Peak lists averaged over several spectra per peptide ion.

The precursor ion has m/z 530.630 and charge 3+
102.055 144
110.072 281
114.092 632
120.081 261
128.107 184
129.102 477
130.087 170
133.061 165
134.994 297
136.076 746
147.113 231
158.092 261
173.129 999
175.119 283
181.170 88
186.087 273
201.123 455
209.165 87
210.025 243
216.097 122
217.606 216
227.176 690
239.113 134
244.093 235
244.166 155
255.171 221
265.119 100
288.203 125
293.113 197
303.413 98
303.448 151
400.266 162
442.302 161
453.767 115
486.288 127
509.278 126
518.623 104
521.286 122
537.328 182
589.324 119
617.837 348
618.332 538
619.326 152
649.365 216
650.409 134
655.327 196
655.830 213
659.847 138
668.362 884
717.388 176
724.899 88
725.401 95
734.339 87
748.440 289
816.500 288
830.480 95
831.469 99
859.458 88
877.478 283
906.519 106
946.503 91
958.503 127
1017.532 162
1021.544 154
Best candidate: [Acetyl]-VLTGGVDANALHRPK, confident
Monoisotopic mass: 1588.8685 Da
Share of listed intensity explained: 37%
Taxon: Escherichia coli
Residues the ladder does not order: G5-V6, A8-A10
Assigned peaks: {"147.113": "y1 +K", "244.166": "y2 +P", "400.266": "y3 +R", "537.328": "y4 +H", "650.409": "y5 +L", "906.519": "y8 +ANA", "453.767": "y8^2", "1021.544": "y9 +D", "589.324": "y11^2 +GV", "617.837": "y12^2 +G", "668.362": "y13^2 +T", "724.899": "y14^2 +L", "255.171": "b2 +[Acetyl]-VL", "129.102": "y1-H2O", "130.087": "y1-NH3", "659.847": "y13-NH3^2", "114.092": "a1", "227.176": "a2", "216.097": "int. TGG", "110.072": "imm. H", "725.401": "y14^2 M+1"}

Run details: Sample organism: Escherichia coli. The fragmentation method was HCD.